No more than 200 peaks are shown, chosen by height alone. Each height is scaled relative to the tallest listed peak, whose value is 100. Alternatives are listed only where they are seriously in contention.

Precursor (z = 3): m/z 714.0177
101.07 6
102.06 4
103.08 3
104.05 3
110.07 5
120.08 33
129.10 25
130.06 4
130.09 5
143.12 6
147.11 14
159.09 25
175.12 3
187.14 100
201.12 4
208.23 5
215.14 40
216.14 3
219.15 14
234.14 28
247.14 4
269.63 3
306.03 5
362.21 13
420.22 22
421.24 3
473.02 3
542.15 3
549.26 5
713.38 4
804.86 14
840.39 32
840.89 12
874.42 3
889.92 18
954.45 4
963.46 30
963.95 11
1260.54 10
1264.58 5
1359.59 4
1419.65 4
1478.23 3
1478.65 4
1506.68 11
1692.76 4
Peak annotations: y1 147.11; y2 234.14; y3 420.22; y4 549.26; y13++ 804.86; y14++ 840.39; y15++ 889.92; y16++ 963.46; b2 215.14; b3 362.21; y1-H2O 129.10; y1-NH3 130.09; y2-H2O 216.14; y7-H2O 874.42; y16-H2O++ 954.45; a2 187.14; FV-CO internal 219.15; FV internal 247.14; imm. E 102.06; imm. F 120.08; imm. W 159.09; y14++ M+1 840.89
Peptide candidates:
* TLFVAGERC[+57.0215]DVETLEWSK	0.90
Modifications: carbamidomethylation on C9 | Elemental formula: C94H146N24O31S | Theoretical neutral mass: 2139.0307 Da | Precursor error: +0.3 ppm | Explained intensity: 80% | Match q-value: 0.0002 | Source protein: Acyl-CoA synthetase short-chain family member 3, mitochondrial (ACSS3, Q9H6R3) | Location: 420-437 | Measured neutral mass: 2139.031 Da

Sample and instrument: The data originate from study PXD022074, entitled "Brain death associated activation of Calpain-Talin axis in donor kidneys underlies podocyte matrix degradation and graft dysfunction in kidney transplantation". The sample was prepared from Homo sapiens. Proteins were subjected to digestion with trypsin. The peptides were measured on Q Exactive HF.